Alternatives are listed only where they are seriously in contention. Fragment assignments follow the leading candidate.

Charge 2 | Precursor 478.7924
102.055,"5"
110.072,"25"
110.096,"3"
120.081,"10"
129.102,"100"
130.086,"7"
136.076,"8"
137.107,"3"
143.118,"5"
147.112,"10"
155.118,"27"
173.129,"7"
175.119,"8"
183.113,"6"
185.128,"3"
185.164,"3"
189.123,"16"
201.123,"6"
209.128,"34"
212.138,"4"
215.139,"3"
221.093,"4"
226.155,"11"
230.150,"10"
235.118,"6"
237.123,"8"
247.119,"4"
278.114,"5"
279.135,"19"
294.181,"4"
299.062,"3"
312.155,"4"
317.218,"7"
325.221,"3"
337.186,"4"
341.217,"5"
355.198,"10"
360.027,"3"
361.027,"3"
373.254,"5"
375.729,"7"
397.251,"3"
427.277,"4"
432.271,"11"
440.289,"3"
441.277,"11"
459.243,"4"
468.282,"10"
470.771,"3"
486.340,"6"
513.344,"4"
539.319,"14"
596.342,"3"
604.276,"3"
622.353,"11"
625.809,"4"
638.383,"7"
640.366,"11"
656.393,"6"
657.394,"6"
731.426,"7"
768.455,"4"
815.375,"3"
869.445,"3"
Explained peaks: y2 at 189.123; y3 at 317.218; y7 at 731.426; b2 at 226.155; b3 at 355.198; b4 at 468.282; b5 at 539.319; b6 at 640.366; b7 at 768.455; b8 2+ at 441.277; y4-NH3 2+ at 201.123; b2-NH3 at 209.128; b3-H2O at 337.186; b6-H2O at 622.353; b7-H2O 2+ at 375.729; b8-H2O 2+ at 432.271; a4 at 440.289; imm(E) at 102.055
Peptide: (+26)-AKELATKLG
Assignment confidence: 85%
Error: +0.0 ppm
Backbone bonds with an ion: 7 of 8
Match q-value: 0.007
Source protein: Large ribosomal subunit protein eL8 (RPL7A, P62424)
Species: Homo sapiens
Precursor neutral mass: 955.570 Da

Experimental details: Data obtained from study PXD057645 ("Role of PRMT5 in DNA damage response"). Derived from Homo sapiens. Conditions of this sample: treatment: untreated. The peptides result from digestion with trypsin. Tandem mass spectra were obtained on Orbitrap Exploris 240 by means of HCD fragmentation.